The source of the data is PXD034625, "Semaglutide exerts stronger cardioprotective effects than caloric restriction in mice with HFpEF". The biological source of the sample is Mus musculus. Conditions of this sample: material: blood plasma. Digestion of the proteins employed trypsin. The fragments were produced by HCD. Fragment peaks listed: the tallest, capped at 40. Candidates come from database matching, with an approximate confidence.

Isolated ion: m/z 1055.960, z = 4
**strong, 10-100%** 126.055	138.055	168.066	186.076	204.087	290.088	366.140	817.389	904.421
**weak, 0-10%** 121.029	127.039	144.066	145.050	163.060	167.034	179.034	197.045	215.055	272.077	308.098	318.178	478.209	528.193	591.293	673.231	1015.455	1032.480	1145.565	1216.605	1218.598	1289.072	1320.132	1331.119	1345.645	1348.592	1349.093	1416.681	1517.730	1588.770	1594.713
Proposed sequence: SLGEVNFTATAEALQSPELC[+57.0215]GNK plus an N-glycan near 1785 Da; its composition is open (90%)
Marked peaks: 138.055 is HexNAc fragment oxonium, 144.066 is HexNAc fragment oxonium, 168.066 is HexNAc-2H2O oxonium, 186.076 is HexNAc-H2O oxonium, 204.087 is HexNAc oxonium, 318.178 is y3, 366.140 is HexHexNAc oxonium, 478.209 is y4, 528.193 is Hex2HexNAc oxonium, 591.293 is y5, 817.389 is y7, 904.421 is y8, 1015.455 is y9-NH3, 1032.480 is y9, 1145.565 is y10, 1216.605 is y11, 1218.598 is Y0^2, 1320.132 is Y1^2, 1345.645 is y12, 1416.681 is y13, 1517.730 is y14, 1588.770 is y15